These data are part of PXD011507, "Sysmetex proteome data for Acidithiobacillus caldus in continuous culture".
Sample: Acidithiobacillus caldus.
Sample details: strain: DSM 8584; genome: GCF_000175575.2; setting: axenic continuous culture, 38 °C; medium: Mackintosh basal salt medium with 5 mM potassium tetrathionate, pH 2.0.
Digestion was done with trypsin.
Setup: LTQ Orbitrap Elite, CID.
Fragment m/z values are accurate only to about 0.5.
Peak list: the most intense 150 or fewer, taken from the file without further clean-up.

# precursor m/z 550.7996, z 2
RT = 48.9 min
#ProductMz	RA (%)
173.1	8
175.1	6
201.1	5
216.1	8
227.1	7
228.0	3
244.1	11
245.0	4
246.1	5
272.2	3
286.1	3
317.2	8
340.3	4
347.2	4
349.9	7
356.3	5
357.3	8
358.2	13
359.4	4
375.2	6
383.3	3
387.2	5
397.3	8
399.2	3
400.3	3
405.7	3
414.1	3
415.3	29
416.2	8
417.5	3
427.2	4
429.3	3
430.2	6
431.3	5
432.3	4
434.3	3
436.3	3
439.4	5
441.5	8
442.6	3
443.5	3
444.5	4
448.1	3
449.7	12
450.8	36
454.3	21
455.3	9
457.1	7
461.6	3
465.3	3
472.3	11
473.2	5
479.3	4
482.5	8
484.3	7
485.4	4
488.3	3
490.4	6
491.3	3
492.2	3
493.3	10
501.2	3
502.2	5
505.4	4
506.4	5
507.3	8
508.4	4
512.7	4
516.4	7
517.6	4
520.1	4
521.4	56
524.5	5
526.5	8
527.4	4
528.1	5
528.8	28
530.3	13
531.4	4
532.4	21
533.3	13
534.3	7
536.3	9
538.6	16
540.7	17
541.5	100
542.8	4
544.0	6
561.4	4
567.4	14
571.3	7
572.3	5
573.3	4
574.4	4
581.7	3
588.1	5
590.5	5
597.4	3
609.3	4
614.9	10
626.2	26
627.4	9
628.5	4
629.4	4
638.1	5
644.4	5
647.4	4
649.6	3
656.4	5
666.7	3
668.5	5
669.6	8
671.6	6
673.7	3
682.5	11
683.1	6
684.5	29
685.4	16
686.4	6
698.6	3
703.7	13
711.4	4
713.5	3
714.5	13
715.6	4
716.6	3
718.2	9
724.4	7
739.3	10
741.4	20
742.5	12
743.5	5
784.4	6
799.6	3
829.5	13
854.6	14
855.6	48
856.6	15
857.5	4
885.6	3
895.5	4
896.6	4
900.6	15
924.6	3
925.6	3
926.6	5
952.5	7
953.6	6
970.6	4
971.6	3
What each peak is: y(1) = 175.1, y(2) = 246.1, y(3) = 317.2, y(4) = 454.3, y(5) = 567.4, y(6) = 714.5, y(7) = 829.5, y(7)(2+) = 415.3, y(8) = 900.6, y(8)(2+) = 450.8, y(9)(2+) = 507.3, b(2) = 201.1, b(3) = 272.2, b(4) = 387.2, b(6) = 647.4, b(7) = 784.4, b(8) = 855.6, b(9) = 926.6, parent-18(2+) = 541.5, y(4) iso1 = 455.3, y(6) iso1 = 715.6, b(8) iso1 = 856.6
Rank 1: SLADFIHAAR
Estimated confidence: very high
Mods: none | Calculated mass: 1099.5774 Da | Explained intensity: 29% | Bond coverage: 9 of 9 | Order not fixed by the main ion series: none